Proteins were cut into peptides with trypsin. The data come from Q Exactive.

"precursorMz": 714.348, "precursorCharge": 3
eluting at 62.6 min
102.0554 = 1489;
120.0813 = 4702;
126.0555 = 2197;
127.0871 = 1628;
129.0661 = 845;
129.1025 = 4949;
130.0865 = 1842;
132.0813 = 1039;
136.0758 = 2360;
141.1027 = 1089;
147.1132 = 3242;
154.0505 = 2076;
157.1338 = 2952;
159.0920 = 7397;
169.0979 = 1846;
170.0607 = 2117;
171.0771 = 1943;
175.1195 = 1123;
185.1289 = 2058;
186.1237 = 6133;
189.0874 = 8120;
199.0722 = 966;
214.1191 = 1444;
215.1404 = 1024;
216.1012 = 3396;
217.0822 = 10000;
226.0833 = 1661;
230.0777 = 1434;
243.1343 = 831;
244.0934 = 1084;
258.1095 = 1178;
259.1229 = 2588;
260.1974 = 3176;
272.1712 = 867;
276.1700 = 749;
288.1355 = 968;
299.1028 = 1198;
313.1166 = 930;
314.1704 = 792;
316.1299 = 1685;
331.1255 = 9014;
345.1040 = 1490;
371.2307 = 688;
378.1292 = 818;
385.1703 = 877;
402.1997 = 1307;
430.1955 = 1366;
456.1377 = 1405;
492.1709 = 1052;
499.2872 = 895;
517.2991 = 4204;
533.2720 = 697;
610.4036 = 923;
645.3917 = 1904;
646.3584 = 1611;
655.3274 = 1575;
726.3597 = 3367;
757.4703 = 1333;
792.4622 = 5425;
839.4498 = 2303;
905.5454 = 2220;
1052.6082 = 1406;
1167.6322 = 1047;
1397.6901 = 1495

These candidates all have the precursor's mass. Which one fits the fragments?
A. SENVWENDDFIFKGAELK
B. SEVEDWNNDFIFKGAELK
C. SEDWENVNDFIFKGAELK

Result: A, SENVWENDDFIFKGAELK.

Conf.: firm, 99%
Fragment ions: 147.1132 [y1 +K], 260.1974 [y2 +L], 517.2991 [y5 +GAE], 645.3917 [y6 +K], 792.4622 [y7 +F], 905.5454 [y8 +I], 1052.6082 [y9 +F], 1167.6322 [y10 +D], 217.0822 [b2 +SE], 331.1255 [b3 +N], 430.1955 [b4 +V], 129.1025 [y1-H2O], 130.0865 [y1-NH3], 371.2307 [y3-H2O], 499.2872 [y5-H2O], 199.0722 [b2-H2O], 313.1166 [b3-H2O], 189.0874 [a2], 402.1997 [a4], 129.0661 [int. GA], 186.1237 [int. KG], 214.1191 [int. NV], 215.1404 [int. EL-CO], 226.0833 [int. EN-H2O], 230.0777 [int. ND], 243.1343 [int. EL], 244.0934 [int. EN], 258.1095 [int. GAE], 276.1700 [int. FK], 288.1355 [int. WE-CO], 314.1704 [int. AEL], 316.1299 [int. WE], 345.1040 [int. NDD], 378.1292 [int. DDF], 492.1709 [int. NDDF], 102.0554 [E immonium], 120.0813 [F immonium], 159.0920 [W immonium]